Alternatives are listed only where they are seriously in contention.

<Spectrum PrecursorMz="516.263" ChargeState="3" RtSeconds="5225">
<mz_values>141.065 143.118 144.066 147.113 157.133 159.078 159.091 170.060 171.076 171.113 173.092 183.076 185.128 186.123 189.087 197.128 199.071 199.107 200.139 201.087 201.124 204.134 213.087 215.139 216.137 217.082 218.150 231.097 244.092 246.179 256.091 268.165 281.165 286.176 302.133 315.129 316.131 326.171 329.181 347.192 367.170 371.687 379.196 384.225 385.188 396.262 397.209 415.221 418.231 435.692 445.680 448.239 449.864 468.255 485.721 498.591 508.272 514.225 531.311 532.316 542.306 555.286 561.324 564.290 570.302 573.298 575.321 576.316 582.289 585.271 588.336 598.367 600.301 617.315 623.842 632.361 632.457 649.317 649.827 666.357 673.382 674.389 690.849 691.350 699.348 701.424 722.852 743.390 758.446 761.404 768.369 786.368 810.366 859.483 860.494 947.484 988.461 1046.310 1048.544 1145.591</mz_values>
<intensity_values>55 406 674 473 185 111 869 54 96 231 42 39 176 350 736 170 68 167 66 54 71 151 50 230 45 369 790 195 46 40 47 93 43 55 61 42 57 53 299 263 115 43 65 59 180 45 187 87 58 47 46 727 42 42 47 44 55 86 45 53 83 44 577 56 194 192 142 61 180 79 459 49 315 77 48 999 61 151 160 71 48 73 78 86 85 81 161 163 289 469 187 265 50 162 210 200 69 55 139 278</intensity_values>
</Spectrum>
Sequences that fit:
1. DTGKPTWEALTEAK [very strong, 99%]
PTMs: none
Elemental formula: C68H107N17O24
Theoretical neutral mass: 1545.7675 Da
Backbone bonds with an ion: 11 of 13
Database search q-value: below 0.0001
Source protein: N-succinylglutamate 5-semialdehyde dehydrogenase (B9G79_17635, A0A1Z3NCT5)
Species: Bdellovibrio bacteriovorus
Order not shown by the fragments: D1-T2, G3-K4
Peak assignments: [(141.065, "int(TG-H2O)"), (147.113, "y1"), (157.133, "int(AL-CO)"), (159.078, "int(TG)"), (159.091, "imm. W"), (171.113, "int(PT-CO)"), (173.092, "int(EA-CO)"), (183.076, "int(EA-H2O)"), (185.128, "int(AL)"), (186.123, "int(GK)"), (189.087, "a2"), (197.128, "int(LT-H2O)"), (199.071, "b2-H2O"), (199.107, "int(PT)"), (200.139, "y2-H2O"), (201.087, "int(EA)"), (201.124, "y2-NH3"), (213.087, "int(TE-H2O)"), (215.139, "int(LT)"), (217.082, "b2"), (218.150, "y2"), (231.097, "int(TE)"), (256.091, "b3-H2O"), (268.165, "int(ALT-H2O)"), (281.165, "y5²⁺"), (286.176, "int(ALT)"), (302.133, "int(TEA)"), (316.131, "int(WE)"), (329.181, "y3-H2O"), (347.192, "y3"), (384.225, "int(TGKP)"), (385.188, "int(PTW)"), (415.221, "int(EALT)"), (448.239, "y4"), (561.324, "y5"), (564.290, "y10-H2O²⁺"), (573.298, "y10²⁺"), (582.289, "b6-H2O"), (600.301, "b6"), (632.361, "y6"), (743.390, "y7-H2O"), (761.404, "y7"), (768.369, "b7-H2O"), (786.368, "b7"), (947.484, "y8"), (1048.544, "y9"), (1145.591, "y10")]

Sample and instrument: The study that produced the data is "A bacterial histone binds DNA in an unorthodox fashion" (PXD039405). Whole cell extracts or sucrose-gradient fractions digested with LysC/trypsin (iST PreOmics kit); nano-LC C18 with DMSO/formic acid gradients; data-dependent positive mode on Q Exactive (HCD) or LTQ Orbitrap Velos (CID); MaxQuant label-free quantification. Recorded for this sample: organism: Bdellovibrio bacteriovorus; material: cells; extract: whole cell extract; method: Q Exactive, HCD, 120 min gradient. Proteolytic enzyme: trypsin. Precursors were fragmented using HCD.